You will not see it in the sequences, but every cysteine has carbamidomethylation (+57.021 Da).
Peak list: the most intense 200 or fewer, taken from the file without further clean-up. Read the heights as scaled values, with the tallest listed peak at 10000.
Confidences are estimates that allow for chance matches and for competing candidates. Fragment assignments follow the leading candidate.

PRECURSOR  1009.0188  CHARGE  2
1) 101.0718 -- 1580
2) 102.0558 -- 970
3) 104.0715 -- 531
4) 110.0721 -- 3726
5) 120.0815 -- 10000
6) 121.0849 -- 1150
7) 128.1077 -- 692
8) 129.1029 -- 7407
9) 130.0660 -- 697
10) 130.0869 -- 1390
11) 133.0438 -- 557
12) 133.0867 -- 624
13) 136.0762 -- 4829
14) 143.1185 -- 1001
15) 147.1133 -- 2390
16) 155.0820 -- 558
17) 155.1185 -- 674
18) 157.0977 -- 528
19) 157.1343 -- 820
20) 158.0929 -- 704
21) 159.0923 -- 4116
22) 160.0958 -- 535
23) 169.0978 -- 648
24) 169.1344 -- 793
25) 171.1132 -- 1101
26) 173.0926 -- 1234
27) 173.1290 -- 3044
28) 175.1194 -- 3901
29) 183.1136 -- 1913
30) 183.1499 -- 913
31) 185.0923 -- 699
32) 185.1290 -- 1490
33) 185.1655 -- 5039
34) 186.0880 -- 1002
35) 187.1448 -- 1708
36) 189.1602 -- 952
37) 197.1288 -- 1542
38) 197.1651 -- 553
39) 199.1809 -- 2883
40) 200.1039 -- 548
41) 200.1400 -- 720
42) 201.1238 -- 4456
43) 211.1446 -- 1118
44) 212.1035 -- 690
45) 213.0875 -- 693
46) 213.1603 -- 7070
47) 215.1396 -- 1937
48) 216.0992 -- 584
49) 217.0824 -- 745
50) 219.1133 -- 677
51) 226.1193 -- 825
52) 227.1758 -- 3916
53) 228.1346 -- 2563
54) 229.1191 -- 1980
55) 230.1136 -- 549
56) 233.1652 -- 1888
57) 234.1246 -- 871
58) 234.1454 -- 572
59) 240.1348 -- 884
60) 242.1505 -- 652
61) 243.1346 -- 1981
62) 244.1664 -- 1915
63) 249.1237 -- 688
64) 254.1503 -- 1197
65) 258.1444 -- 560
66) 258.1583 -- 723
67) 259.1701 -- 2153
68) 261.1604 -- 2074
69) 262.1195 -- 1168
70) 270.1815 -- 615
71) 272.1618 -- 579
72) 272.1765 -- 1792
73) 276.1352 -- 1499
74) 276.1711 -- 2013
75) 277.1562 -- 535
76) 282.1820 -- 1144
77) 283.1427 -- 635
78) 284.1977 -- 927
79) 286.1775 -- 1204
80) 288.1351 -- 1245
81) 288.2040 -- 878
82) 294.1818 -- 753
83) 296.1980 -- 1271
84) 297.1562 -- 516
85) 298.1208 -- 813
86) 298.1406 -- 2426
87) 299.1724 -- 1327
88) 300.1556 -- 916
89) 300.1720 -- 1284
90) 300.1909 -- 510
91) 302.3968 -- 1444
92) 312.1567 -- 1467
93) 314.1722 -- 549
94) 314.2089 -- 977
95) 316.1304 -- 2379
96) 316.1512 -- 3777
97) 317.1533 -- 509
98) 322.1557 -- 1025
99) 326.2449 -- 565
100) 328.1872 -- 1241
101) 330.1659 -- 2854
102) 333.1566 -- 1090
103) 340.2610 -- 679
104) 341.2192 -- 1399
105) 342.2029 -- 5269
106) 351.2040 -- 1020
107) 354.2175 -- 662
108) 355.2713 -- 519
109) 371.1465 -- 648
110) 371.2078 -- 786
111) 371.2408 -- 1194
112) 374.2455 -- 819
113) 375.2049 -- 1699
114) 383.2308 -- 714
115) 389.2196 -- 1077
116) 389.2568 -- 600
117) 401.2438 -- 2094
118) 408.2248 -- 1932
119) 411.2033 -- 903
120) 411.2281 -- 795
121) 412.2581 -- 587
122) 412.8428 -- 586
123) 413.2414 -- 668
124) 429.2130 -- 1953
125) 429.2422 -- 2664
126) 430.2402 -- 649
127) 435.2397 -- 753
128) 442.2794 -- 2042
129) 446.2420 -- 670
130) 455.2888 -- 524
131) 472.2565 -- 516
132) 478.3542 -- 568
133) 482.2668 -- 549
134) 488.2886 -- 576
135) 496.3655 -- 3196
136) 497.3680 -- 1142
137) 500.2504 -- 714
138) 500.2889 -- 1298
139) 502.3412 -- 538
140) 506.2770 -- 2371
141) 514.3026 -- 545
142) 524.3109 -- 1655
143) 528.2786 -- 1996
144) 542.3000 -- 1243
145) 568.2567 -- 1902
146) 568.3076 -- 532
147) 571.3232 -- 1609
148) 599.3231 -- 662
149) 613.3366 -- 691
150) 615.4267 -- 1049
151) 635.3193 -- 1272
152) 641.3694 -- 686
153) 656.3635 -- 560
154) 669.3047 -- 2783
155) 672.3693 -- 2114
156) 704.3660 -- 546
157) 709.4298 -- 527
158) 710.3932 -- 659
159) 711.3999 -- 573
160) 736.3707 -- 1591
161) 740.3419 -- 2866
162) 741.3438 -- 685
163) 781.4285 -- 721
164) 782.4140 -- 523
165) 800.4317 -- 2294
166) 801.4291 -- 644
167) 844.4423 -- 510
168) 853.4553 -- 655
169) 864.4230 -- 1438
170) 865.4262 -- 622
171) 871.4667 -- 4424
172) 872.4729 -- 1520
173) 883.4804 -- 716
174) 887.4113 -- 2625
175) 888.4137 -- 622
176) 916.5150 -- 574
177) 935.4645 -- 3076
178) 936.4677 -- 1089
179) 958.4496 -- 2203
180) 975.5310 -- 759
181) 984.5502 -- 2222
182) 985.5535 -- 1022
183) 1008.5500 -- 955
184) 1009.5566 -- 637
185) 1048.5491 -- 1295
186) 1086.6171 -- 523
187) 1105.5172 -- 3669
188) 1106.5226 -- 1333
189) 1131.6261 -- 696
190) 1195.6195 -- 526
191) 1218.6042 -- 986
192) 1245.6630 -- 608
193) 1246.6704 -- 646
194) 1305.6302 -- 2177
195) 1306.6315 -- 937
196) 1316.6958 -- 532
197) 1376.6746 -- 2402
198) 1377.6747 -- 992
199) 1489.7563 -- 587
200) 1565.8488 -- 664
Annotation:
147.11 → y(1) +K
294.18 → y(2) +F
351.20 → y(3) +G
408.22 → y(4) +G
568.26 → y(5) +C
669.30 → y(6) +T
740.34 → y(7) +A
887.41 → y(8) +F
958.45 → y(9) +A
1105.52 → y(10) +F
1218.60 → y(11) +I
1305.63 → y(12) +S
1376.67 → y(13) +A
1489.76 → y(14) +I
213.16 → b(2) +VL
342.20 → b(3) +E
528.28 → b(4) +W
641.37 → b(5) +I
129.10 → y(1)-H2O
130.09 → y(1)-NH3
276.17 → y(2)-H2O
277.16 → y(2)-NH3
736.37 → y(14)-H2O++
781.43 → b(7)-H2O
185.17 → a(2)
314.21 → a(3)
500.29 → a(4)
254.15 → internal IAS-H2O
262.12 → internal GGF
272.16 → internal IAS
371.21 → internal WIA
411.20 → internal LEW-H2O
429.21 → internal LEW
500.25 → internal EWIA
542.30 → internal LEWI
102.06 → imm(E)
120.08 → imm(F)
133.04 → imm(C(cam))
159.09 → imm(W)
121.08 → imm(F) 13C
160.10 → imm(W) 13C
741.34 → y(7) 13C
888.41 → y(8) 13C
1106.52 → y(10) 13C
1306.63 → y(12) 13C
1377.67 → y(13) 13C
Potential peptides: {"VLEWIASIFAFATCGGFK": "99%"}
Mods: only the fixed ones | Theoretical neutral mass: 2016.0179 Da | Mass error: +2.5 ppm | Matched intensity: 34% | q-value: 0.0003 | From protein: Synaptophysin-like protein 1 (SYPL1, Q16563) | Protein positions: 38-55 | Organism: Homo sapiens | Neutral mass: 2016.023 Da | Order not shown by the fragments: V1-L2

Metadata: The sample material stems from Homo sapiens. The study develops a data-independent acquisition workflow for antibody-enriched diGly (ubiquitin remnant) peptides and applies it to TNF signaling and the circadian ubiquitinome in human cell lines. Recorded for this sample: strain: U2OS; material: cells; treatment: MG132 (proteasome inhibitor); dose: 10 µM; time: 4 h; medium: DMEM with 10% fetal bovine serum; extract: diGly (K-ε-GG) antibody enrichment; fraction: pool P2. Digested with trypsin. Instrument used: Q Exactive. Fragmentation used: HCD.